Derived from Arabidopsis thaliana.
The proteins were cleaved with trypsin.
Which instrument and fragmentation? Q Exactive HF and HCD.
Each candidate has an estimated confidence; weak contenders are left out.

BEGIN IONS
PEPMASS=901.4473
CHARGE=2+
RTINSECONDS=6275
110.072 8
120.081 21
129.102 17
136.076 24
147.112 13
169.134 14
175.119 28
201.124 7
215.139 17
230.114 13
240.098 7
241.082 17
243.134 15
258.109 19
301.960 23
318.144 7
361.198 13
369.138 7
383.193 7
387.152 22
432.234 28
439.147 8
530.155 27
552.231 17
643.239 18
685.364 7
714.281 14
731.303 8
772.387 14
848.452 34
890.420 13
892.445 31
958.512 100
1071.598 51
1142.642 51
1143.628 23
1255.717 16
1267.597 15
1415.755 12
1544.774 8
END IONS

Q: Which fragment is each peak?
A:
- 175.119: y1
- 361.198: y2
- 432.234: y3
- 958.512: y8
- 1071.598: y9
- 1142.642: y10
- 1255.717: y11
- 1415.755: y12
- 258.109: b2
- 387.152: b3
- 731.303: b6
- 240.098: b2-H2O
- 241.082: b2-NH3
- 369.138: b3-H2O
- 530.155: b4-NH3
- 643.239: b5-NH3
- 714.281: b6-NH3
- 230.114: a2
- 892.445: parent-H2O 2+
- 215.139: int(EL-CO)
- 243.134: int(EL)

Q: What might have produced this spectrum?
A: QEEC[Carbamidomethyl]LAIGNELLAWR
Conf.: 99%

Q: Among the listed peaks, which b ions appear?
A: b2, b3 and b6.

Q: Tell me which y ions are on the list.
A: y1, y2, y3, y8, y9, y10, y11 and y12.